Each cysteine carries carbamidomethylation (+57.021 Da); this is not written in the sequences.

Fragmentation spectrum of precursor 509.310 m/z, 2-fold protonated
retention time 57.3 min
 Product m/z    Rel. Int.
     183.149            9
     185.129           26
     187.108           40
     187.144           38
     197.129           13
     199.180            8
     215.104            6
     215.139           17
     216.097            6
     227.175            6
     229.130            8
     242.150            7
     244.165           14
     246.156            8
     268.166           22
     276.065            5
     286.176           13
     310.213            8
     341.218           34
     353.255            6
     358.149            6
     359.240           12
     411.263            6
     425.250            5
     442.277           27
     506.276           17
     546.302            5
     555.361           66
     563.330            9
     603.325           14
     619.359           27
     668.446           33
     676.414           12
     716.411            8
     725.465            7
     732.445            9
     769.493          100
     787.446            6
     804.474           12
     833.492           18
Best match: AITLLM(+15.99)IAR (99%)
PTMs: oxidation on M6 | Elemental formula: C45H84N12O12S | Theoretical neutral mass: 1016.6052 Da | Share of listed intensity explained: 56% | Backbone bonds with an ion: 6 of 8 | Source protein: GTP-binding protein (LMXM_08_29_2200, E9ALK3) | Taxon: Leishmania mexicana | Precursor neutral mass: 1016.605 Da
Matched peaks:
y7-CH4SO	769.493
y5-CH4SO	555.361
y6-CH4SO	668.446
y5	619.359
y4-CH4SO	442.277
b2	185.129
b3-H2O	268.166
y7	833.492
y4	506.276
b3	286.176
y3	359.240
y6	732.445
y2	246.156
y2-NH3	229.130

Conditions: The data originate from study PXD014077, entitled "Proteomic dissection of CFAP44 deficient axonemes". Sample organism: Leishmania mexicana MHOM/GT/2001/U1103. The sample: strain: MHOM/GT/2001/U1103 Cas9 T7; material: flagellar skeletons (axonemes) of promastigotes; genotype: parental (Cas9 T7); extract: detergent- and salt-insoluble flagellar skeleton fraction. Digestion of the proteins employed trypsin. The peptide ions were fragmented by HCD; the mass spectrometer was Q Exactive.